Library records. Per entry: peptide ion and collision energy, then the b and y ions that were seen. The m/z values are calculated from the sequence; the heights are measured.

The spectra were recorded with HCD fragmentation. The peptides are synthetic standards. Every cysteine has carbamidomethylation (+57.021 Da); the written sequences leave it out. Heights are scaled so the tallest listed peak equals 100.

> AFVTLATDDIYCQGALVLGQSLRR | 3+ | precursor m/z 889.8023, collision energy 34
m/z=175.1190; intensity=28; annotation=y1
m/z=219.1128; intensity=74; annotation=b2
m/z=318.1812; intensity=23; annotation=b3
m/z=419.2289; intensity=17; annotation=b4
m/z=532.3130; intensity=4; annotation=b5
m/z=649.3886; intensity=4; annotation=y12²⁺
m/z=729.4039; intensity=13; annotation=y13²⁺
m/z=810.9355; intensity=24; annotation=y14²⁺
m/z=867.4776; intensity=51; annotation=y15²⁺
m/z=924.9911; intensity=44; annotation=y16²⁺
m/z=982.5046; intensity=30; annotation=y17²⁺
m/z=1033.0284; intensity=69; annotation=y18²⁺
m/z=1068.5470; intensity=100; annotation=y19²⁺
m/z=1125.0890; intensity=36; annotation=y20²⁺
m/z=1175.6128; intensity=49; annotation=y21²⁺
m/z=1225.1470; intensity=13; annotation=y22²⁺

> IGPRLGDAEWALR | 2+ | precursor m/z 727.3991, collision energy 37
m/z=171.1128; intensity=6; annotation=b2
m/z=175.1190; intensity=100; annotation=y1
m/z=288.2030; intensity=9; annotation=y2
m/z=355.2032; intensity=2; annotation=b7²⁺
m/z=359.2401; intensity=8; annotation=y3
m/z=373.2032; intensity=5; annotation=y6²⁺
m/z=424.2667; intensity=15; annotation=b4
m/z=455.2431; intensity=4; annotation=b9²⁺
m/z=545.3195; intensity=45; annotation=y4
m/z=548.2827; intensity=6; annotation=b10²⁺
m/z=583.8013; intensity=5; annotation=b11²⁺
m/z=642.3464; intensity=7; annotation=y11²⁺
m/z=670.8571; intensity=10; annotation=y12²⁺
m/z=674.3621; intensity=7; annotation=y5
m/z=709.3992; intensity=82; annotation=b7
m/z=745.3992; intensity=85; annotation=y6
m/z=780.4363; intensity=8; annotation=b8
m/z=860.4261; intensity=11; annotation=y7
m/z=909.4789; intensity=71; annotation=b9
m/z=917.4476; intensity=57; annotation=y8
m/z=1030.5316; intensity=49; annotation=y9
m/z=1095.5582; intensity=13; annotation=b10
m/z=1166.5953; intensity=25; annotation=b11
m/z=1279.6793; intensity=9; annotation=b12

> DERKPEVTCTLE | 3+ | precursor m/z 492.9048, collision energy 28
m/z=148.0604; intensity=100; annotation=y1
m/z=245.0768; intensity=5; annotation=b2
m/z=261.1445; intensity=14; annotation=y2
m/z=378.1878; intensity=1; annotation=b6²⁺
m/z=401.1779; intensity=5; annotation=b3
m/z=427.7220; intensity=7; annotation=b7²⁺
m/z=478.2458; intensity=19; annotation=b8²⁺
m/z=529.2729; intensity=3; annotation=b4
m/z=558.2611; intensity=32; annotation=b9²⁺
m/z=608.7850; intensity=67; annotation=b10²⁺
m/z=616.8188; intensity=28; annotation=y10²⁺
m/z=626.3256; intensity=1; annotation=b5
m/z=665.3270; intensity=11; annotation=b11²⁺
m/z=755.3682; intensity=4; annotation=b6
m/z=854.4366; intensity=7; annotation=b7
m/z=955.4843; intensity=7; annotation=b8
m/z=1115.5150; intensity=1; annotation=b9

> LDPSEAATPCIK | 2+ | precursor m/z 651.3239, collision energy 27
m/z=147.1128; intensity=4; annotation=y1
m/z=229.1183; intensity=4; annotation=b2
m/z=517.2803; intensity=12; annotation=y4
m/z=537.2684; intensity=100; annotation=y10²⁺
m/z=542.2457; intensity=2; annotation=b5
m/z=594.7819; intensity=5; annotation=y11²⁺
m/z=613.2828; intensity=2; annotation=b6
m/z=618.3279; intensity=7; annotation=y5
m/z=684.3199; intensity=2; annotation=b7
m/z=689.3651; intensity=11; annotation=y6
m/z=760.4022; intensity=14; annotation=y7
m/z=785.3676; intensity=2; annotation=b8
m/z=889.4448; intensity=10; annotation=y8
m/z=976.4768; intensity=10; annotation=y9
m/z=1073.5295; intensity=8; annotation=y10

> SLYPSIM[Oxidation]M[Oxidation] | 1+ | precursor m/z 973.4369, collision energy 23
m/z=166.0532; intensity=1; annotation=y1
m/z=201.1234; intensity=1; annotation=b2
m/z=313.0887; intensity=13; annotation=y2
m/z=364.1867; intensity=1; annotation=b3
m/z=426.1727; intensity=4; annotation=y3
m/z=461.2395; intensity=1; annotation=b4
m/z=513.2047; intensity=1; annotation=y4
m/z=548.2715; intensity=1; annotation=b5
m/z=610.2575; intensity=100; annotation=y5
m/z=661.3555; intensity=7; annotation=b6
m/z=773.3208; intensity=20; annotation=y6
m/z=808.3909; intensity=6; annotation=b7
m/z=886.4049; intensity=1; annotation=y7

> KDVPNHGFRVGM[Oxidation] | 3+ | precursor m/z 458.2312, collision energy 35
m/z=166.0532; intensity=39; annotation=y1
m/z=223.0747; intensity=9; annotation=y2
m/z=244.1292; intensity=9; annotation=b2
m/z=322.1431; intensity=6; annotation=y3
m/z=343.1976; intensity=18; annotation=b3
m/z=346.1797; intensity=8; annotation=b6²⁺
m/z=374.6905; intensity=3; annotation=b7²⁺
m/z=410.2001; intensity=53; annotation=y7²⁺
m/z=448.2247; intensity=3; annotation=b8²⁺
m/z=467.2216; intensity=16; annotation=y8²⁺
m/z=478.2442; intensity=9; annotation=y4
m/z=515.7480; intensity=100; annotation=y9²⁺
m/z=554.2933; intensity=18; annotation=b5
m/z=565.2822; intensity=19; annotation=y10²⁺
m/z=622.7957; intensity=20; annotation=y11²⁺
m/z=625.3126; intensity=18; annotation=y5
m/z=682.3341; intensity=78; annotation=y6
m/z=819.3930; intensity=19; annotation=y7
m/z=933.4360; intensity=7; annotation=y8
m/z=1030.4888; intensity=8; annotation=y9

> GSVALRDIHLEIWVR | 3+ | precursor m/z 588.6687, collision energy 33
m/z=145.0608; intensity=2; annotation=b2
m/z=175.1190; intensity=23; annotation=y1
m/z=244.1292; intensity=3; annotation=b3
m/z=274.1874; intensity=3; annotation=y2
m/z=460.2667; intensity=22; annotation=y3
m/z=475.2643; intensity=56; annotation=b9²⁺
m/z=476.7718; intensity=43; annotation=y7²⁺
m/z=531.8063; intensity=13; annotation=b10²⁺
m/z=533.3138; intensity=24; annotation=y8²⁺
m/z=573.3508; intensity=43; annotation=y4
m/z=596.3276; intensity=26; annotation=b11²⁺
m/z=652.8697; intensity=10; annotation=b12²⁺
m/z=668.8779; intensity=4; annotation=y10²⁺
m/z=699.3784; intensity=95; annotation=b7
m/z=702.3933; intensity=90; annotation=y5
m/z=725.4199; intensity=18; annotation=y11²⁺
m/z=760.9384; intensity=61; annotation=y12²⁺
m/z=795.4435; intensity=3; annotation=b14²⁺
m/z=810.4727; intensity=23; annotation=y13²⁺
m/z=812.4625; intensity=53; annotation=b8
m/z=815.4774; intensity=100; annotation=y6
m/z=949.5214; intensity=20; annotation=b9
m/z=952.5363; intensity=10; annotation=y7

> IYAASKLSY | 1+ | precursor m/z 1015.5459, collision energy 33
m/z=269.1132; intensity=4; annotation=y2
m/z=277.1547; intensity=64; annotation=b2
m/z=348.1918; intensity=100; annotation=b3
m/z=382.1973; intensity=3; annotation=y3
m/z=419.2289; intensity=33; annotation=b4
m/z=506.2609; intensity=17; annotation=b5
m/z=510.2922; intensity=26; annotation=y4
m/z=597.3243; intensity=21; annotation=y5
m/z=634.3559; intensity=38; annotation=b6
m/z=668.3614; intensity=9; annotation=y6
m/z=739.3985; intensity=7; annotation=y7
m/z=747.4399; intensity=86; annotation=b7
m/z=834.4720; intensity=24; annotation=b8
m/z=902.4618; intensity=3; annotation=y8

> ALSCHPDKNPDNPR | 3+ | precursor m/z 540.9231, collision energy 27
m/z=175.1190; intensity=1; annotation=y1
m/z=185.1284; intensity=13; annotation=b2
m/z=272.1717; intensity=2; annotation=y2
m/z=299.6508; intensity=14; annotation=y5²⁺
m/z=356.6723; intensity=3; annotation=y6²⁺
m/z=386.2146; intensity=7; annotation=y3
m/z=420.7198; intensity=2; annotation=y7²⁺
m/z=432.1911; intensity=1; annotation=b4
m/z=455.2160; intensity=3; annotation=b8²⁺
m/z=478.2332; intensity=1; annotation=y8²⁺
m/z=501.2416; intensity=3; annotation=y4
m/z=512.2375; intensity=11; annotation=b9²⁺
m/z=526.7596; intensity=14; annotation=y9²⁺
m/z=560.7639; intensity=1; annotation=b10²⁺
m/z=569.2501; intensity=4; annotation=b5
m/z=595.2891; intensity=8; annotation=y10²⁺
m/z=598.2944; intensity=26; annotation=y5
m/z=618.2773; intensity=3; annotation=b11²⁺
m/z=666.3028; intensity=1; annotation=b6
m/z=675.2988; intensity=9; annotation=b12²⁺
m/z=675.3044; intensity=9; annotation=y11²⁺
m/z=712.3373; intensity=5; annotation=y6
m/z=718.8204; intensity=100; annotation=y12²⁺
m/z=723.8251; intensity=1; annotation=b13²⁺
m/z=775.3624; intensity=6; annotation=y13²⁺
m/z=781.3298; intensity=1; annotation=b7
m/z=840.4323; intensity=1; annotation=y7
m/z=909.4247; intensity=6; annotation=b8
m/z=1023.4677; intensity=1; annotation=b9
m/z=1052.5120; intensity=4; annotation=y9

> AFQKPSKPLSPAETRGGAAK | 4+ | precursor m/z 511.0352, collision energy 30
m/z=147.1128; intensity=32; annotation=y1
m/z=219.1128; intensity=27; annotation=b2
m/z=330.6930; intensity=48; annotation=y7²⁺
m/z=347.1714; intensity=18; annotation=b3
m/z=418.8982; intensity=100; annotation=y13³⁺
m/z=461.5965; intensity=8; annotation=y14³⁺
m/z=479.2592; intensity=66; annotation=y10²⁺
m/z=522.7753; intensity=77; annotation=y11²⁺
m/z=522.9581; intensity=49; annotation=y16³⁺
m/z=565.6564; intensity=41; annotation=y17³⁺
m/z=579.3173; intensity=29; annotation=y12²⁺
m/z=608.3427; intensity=19; annotation=y18³⁺
m/z=608.6636; intensity=32; annotation=b18³⁺
m/z=627.8437; intensity=71; annotation=y13²⁺
m/z=632.3427; intensity=19; annotation=b19³⁺
m/z=657.3654; intensity=19; annotation=y19³⁺
m/z=691.3774; intensity=9; annotation=b13²⁺
m/z=691.8912; intensity=11; annotation=y14²⁺
m/z=783.9335; intensity=28; annotation=y16²⁺
m/z=787.4461; intensity=18; annotation=b7
m/z=957.5112; intensity=9; annotation=y10
m/z=1044.5432; intensity=7; annotation=y11

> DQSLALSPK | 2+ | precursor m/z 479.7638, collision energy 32
m/z=147.1128; intensity=8; annotation=y1
m/z=244.0928; intensity=59; annotation=b2
m/z=244.1656; intensity=77; annotation=y2
m/z=258.1630; intensity=1; annotation=y5²⁺
m/z=314.7050; intensity=1; annotation=y6²⁺
m/z=331.1248; intensity=13; annotation=b3
m/z=331.1976; intensity=58; annotation=y3
m/z=444.2816; intensity=20; annotation=y4
m/z=515.3188; intensity=52; annotation=y5
m/z=628.4028; intensity=31; annotation=y6
m/z=715.4349; intensity=100; annotation=y7
m/z=843.4935; intensity=1; annotation=y8

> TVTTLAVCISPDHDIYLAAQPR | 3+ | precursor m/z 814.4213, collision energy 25
m/z=175.1190; intensity=1; annotation=y1
m/z=201.1234; intensity=44; annotation=b2
m/z=272.1717; intensity=5; annotation=y2
m/z=302.1711; intensity=12; annotation=b3
m/z=328.1979; intensity=1; annotation=y6²⁺
m/z=400.2303; intensity=2; annotation=y3
m/z=403.2187; intensity=4; annotation=b4
m/z=471.2674; intensity=7; annotation=y4
m/z=516.3028; intensity=7; annotation=b5
m/z=542.3045; intensity=11; annotation=y5
m/z=587.3399; intensity=6; annotation=b6
m/z=592.3146; intensity=3; annotation=y10²⁺
m/z=649.8280; intensity=2; annotation=y11²⁺
m/z=655.3886; intensity=6; annotation=y6
m/z=686.4083; intensity=2; annotation=b7
m/z=698.3505; intensity=27; annotation=b13²⁺
m/z=698.3544; intensity=27; annotation=y12²⁺
m/z=741.8704; intensity=33; annotation=y13²⁺
m/z=798.4125; intensity=15; annotation=y14²⁺
m/z=812.4060; intensity=1; annotation=b15²⁺
m/z=818.4519; intensity=13; annotation=y7
m/z=846.4390; intensity=2; annotation=b8
m/z=878.4278; intensity=44; annotation=y15²⁺
m/z=927.9620; intensity=62; annotation=y16²⁺
m/z=931.5359; intensity=2; annotation=y8
m/z=963.4805; intensity=100; annotation=y17²⁺
m/z=1020.0226; intensity=31; annotation=y18²⁺
m/z=1021.5168; intensity=7; annotation=b19²⁺
m/z=1046.5551; intensity=4; annotation=b10
m/z=1046.5629; intensity=4; annotation=y9
m/z=1070.5464; intensity=29; annotation=y19²⁺
m/z=1121.0703; intensity=100; annotation=y20²⁺
m/z=1170.6045; intensity=1; annotation=y21²⁺
m/z=1395.6937; intensity=5; annotation=b13
m/z=1395.7015; intensity=5; annotation=y12
m/z=1482.7335; intensity=3; annotation=y13
m/z=1755.8483; intensity=1; annotation=y15